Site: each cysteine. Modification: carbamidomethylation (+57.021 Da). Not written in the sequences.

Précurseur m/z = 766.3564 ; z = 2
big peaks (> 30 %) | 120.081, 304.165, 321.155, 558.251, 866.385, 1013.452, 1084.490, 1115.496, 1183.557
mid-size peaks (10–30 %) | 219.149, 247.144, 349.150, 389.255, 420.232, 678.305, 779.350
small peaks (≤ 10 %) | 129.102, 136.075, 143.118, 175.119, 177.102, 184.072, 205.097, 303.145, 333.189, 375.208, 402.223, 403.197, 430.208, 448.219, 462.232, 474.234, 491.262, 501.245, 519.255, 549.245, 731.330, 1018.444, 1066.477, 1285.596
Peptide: GSGFVAFSTSEEASR
Match confidence: 0.99
Could also be: none close
Molecular formula: C65H98N18O25 | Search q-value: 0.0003 | Precursor neutral mass: 1530.698 Da | Residues whose order the peaks leave open: G1-F4, S10-E11, A13-S14
Annotation:
mz,ion
120.08,immonium F
175.12,y1
177.10,int. GF-CO
184.07,b3-H2O
205.10,int. GF
219.15,int. FV-CO
247.14,int. FV
304.17,int. GFV
321.16,a4
333.19,y3
349.15,b4
430.21,b5-H2O
448.22,b5
462.23,y4
491.26,a6
501.25,b6-H2O
519.26,b6
678.31,y6
779.35,y7
866.39,y8
1013.45,y9
1066.48,y10-H2O
1084.49,y10
1183.56,y11

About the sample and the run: Proteolysis: trypsin. Measurements were performed with Q Exactive HF as the instrument.